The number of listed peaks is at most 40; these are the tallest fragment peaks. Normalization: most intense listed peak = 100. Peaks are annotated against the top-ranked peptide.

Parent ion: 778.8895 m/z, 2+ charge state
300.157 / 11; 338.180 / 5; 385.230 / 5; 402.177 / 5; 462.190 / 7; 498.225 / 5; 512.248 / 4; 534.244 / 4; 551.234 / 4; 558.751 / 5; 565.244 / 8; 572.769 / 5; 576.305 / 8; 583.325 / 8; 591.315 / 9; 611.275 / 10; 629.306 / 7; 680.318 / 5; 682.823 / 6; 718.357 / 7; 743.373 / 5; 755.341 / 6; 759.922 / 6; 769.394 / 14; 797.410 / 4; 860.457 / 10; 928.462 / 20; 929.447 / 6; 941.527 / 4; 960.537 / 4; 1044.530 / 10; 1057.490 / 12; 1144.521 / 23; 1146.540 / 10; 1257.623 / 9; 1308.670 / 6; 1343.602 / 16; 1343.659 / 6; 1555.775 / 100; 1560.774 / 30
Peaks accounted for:
- y5, 583.325
- y7, 797.410
- y8, 928.462
- y9, 1057.490
- y10, 1144.521
- y10++, 572.769
- y11, 1257.623
- y13++, 743.373
- b3, 300.157
- b6, 629.306
- y3-NH3, 338.180
Candidate sequences:
#1 AEVISEMVDVEHAK | 99%
Modifications: none
Precursor error: +5.9 ppm
Backbone bonds with an ion: 7 of 13

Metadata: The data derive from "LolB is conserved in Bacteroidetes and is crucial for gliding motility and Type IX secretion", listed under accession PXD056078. Source organism: Flavobacterium johnsoniae. Proteolysis was carried out with trypsin. Measurements were performed with timsTOF Pro as the instrument.